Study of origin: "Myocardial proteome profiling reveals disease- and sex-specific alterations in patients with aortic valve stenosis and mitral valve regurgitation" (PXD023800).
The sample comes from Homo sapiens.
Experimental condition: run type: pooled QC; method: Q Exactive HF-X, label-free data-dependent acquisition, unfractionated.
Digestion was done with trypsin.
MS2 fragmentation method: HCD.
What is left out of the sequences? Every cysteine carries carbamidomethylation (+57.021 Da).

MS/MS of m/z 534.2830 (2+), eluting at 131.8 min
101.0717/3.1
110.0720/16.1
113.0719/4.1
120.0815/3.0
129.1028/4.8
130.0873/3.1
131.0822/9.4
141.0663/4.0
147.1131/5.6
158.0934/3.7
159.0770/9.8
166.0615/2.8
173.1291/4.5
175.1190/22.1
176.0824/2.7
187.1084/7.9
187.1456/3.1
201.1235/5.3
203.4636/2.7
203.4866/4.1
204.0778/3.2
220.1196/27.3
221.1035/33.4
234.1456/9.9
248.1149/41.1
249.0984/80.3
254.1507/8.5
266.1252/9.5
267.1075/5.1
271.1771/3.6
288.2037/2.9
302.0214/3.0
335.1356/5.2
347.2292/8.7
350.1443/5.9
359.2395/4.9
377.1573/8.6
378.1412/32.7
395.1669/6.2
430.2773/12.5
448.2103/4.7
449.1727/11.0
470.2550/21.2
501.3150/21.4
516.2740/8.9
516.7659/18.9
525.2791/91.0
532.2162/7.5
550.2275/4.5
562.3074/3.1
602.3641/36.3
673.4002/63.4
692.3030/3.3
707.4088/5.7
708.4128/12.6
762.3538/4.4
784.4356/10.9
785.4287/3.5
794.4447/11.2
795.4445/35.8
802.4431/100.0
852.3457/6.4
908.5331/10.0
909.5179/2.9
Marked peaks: 802.4431 = y8; 525.2791 = prec-H2O++; 249.0984 = b2-NH3; 673.4002 = y7; 248.1149 = b2-H2O; 602.3641 = y6; 378.1412 = b3-NH3; 175.1190 = y1; 501.3150 = y5; 470.2550 = y9++; 110.0720 = immonium H; 430.2773 = y4; 784.4356 = y8-H2O; 266.1252 = b2; 377.1573 = b3-H2O; 395.1669 = b3; 267.1075 = int HE; 359.2395 = y3; 550.2275 = b5-NH3; 762.3538 = b8-H2O; 158.0934 = y1-NH3; 271.1771 = y2-NH3; 692.3030 = b7-NH3; 101.0717 = a1; 288.2037 = y2
Top hit: QHEATAAALR
Conf.: near certain
Modified residues: none; Intensity explained: 65%; Bonds covered: 9 of 9; Observed mass: 1066.551 Da; Termini: one end was not made by the enzyme; Order taken from the database: none